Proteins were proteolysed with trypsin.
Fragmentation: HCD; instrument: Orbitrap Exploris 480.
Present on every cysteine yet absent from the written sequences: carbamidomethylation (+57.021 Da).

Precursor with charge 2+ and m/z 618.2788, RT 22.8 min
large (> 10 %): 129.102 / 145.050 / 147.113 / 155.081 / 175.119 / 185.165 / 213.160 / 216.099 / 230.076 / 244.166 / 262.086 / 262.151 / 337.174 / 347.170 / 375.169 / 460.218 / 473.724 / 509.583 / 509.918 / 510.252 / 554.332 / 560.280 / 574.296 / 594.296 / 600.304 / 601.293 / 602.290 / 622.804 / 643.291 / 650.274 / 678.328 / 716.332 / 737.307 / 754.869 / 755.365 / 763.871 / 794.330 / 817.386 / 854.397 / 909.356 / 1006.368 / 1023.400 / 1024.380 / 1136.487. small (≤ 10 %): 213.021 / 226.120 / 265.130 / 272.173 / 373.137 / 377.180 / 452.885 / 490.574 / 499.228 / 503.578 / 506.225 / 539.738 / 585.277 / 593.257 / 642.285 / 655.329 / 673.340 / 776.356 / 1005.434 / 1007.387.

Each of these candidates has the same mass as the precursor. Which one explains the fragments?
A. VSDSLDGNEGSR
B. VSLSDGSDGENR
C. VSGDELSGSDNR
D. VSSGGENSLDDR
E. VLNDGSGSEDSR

Choose E, VLNDGSGSEDSR.

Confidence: 0.99
Interpreted peaks: y1 175.12; a2 185.17; b2 213.16; y2 262.15; y3 377.18; y4 506.23; y5 593.26; y6 650.27; y7 737.31; y8 794.33; y9 909.36; y10-17 1006.37; y10 1023.40; y11 1136.49